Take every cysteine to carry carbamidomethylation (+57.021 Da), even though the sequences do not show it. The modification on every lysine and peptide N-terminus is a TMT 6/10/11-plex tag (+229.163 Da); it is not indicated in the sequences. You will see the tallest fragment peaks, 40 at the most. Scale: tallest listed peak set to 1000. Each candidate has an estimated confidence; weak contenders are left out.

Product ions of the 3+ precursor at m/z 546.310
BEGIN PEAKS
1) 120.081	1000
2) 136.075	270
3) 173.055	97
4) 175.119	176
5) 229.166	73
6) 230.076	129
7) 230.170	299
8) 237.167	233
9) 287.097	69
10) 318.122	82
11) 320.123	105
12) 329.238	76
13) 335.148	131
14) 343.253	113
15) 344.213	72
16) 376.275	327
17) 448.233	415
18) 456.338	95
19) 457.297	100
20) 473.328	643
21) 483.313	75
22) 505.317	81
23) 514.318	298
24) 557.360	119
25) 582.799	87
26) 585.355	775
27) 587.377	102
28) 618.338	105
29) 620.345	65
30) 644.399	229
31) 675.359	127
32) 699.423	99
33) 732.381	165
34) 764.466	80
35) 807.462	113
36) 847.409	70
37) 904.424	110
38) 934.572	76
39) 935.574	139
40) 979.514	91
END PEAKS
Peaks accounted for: 376.275 y1 +K, 473.328 y2 +P, 237.167 y2++, 343.253 b1 +I, 456.338 b2 +I, 587.377 b3 +M, 644.399 b4 +G, 807.462 b5 +Y, 979.514 b7 +GD, 287.097 int(GDN), 136.075 immonium Y, 230.170 whole tag
Top candidate: IIMGYGDNAPK
Estimated confidence: 0.99
Chemical formula: C68[13C]8H123N15[15N]2O20S
Calculated mass: 1635.9060 Da
Bond coverage: 8 of 10
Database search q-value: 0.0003
Protein match: DNA-directed RNA polymerase subunit beta (rpoB, A0ABX6NLD5)
Neutral mass: 1635.908 Da
Residues the ladder does not order: G6-D7, N8-A9
Probable co-eluting peptide: NLGAFGDGGAVLCR (3+, m/z 545.96): 175.119 y1, 335.148 y2, 448.233 y3, 457.297 b2, 514.318 b3, 585.355 b4, 618.338 y5, 675.359 y6, 732.381 y7, 847.409 y8, 904.424 y9

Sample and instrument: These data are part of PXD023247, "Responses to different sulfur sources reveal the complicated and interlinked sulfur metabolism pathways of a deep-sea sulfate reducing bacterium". The material is from Oceanidesulfovibrio marinus. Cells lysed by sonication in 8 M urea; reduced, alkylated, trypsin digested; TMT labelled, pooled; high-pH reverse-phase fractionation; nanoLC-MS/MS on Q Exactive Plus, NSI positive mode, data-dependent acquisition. Recorded for this sample: run type: fraction series; strain: CS1; material: cells. Cleaved with trypsin. Note that the data were acquired on Q Exactive Plus with HCD fragmentation.